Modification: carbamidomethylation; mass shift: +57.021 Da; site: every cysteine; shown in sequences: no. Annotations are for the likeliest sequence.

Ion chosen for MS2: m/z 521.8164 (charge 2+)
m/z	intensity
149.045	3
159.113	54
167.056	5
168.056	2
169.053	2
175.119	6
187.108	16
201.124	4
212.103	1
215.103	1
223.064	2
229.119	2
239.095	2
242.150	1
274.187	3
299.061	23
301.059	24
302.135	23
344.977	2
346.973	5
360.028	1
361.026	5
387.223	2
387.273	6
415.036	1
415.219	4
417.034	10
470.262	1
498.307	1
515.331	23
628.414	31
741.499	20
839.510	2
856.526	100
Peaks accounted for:
159.11,a2+
175.12,y1+
187.11,b2+
201.12,int(DL-CO)
215.10,int(VD)
229.12,int(DL)
242.15,int(LQ)
274.19,y2+
302.14,b3+
387.22,a4+
387.27,y3+
415.22,b4+
470.26,int(DLLQ)
498.31,y4-NH3+
515.33,y4+
628.41,y5+
741.50,y6+
856.53,y7+
Candidates:
- SVDLLQLVR	99%
Modifications: none; Error: +0.0 ppm; Matched intensity: 77%; Backbone bonds with an ion: 7 of 8; Source protein: Small glutamine-rich tetratricopeptide repeat-containing protein alpha-like (LOC113499301, A0A7E5W4H2); Taxon: Trichoplusia ni; Precursor neutral mass: 1041.618 Da; Order taken from the database: S1-V2

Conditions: The study's record names Spodoptera frugiperda and Trichoplusia ni. Experimental condition: strain: High Five; material: cells; extract: tryptic peptides, high pH reversed-phase prefractionated; method: MaxQuant Andromeda peak list, HCD FTMS. Peptides were generated by digestion with trypsin. Peaks come from MaxQuant's processed lists, in which most multiply charged fragments are given as 1+.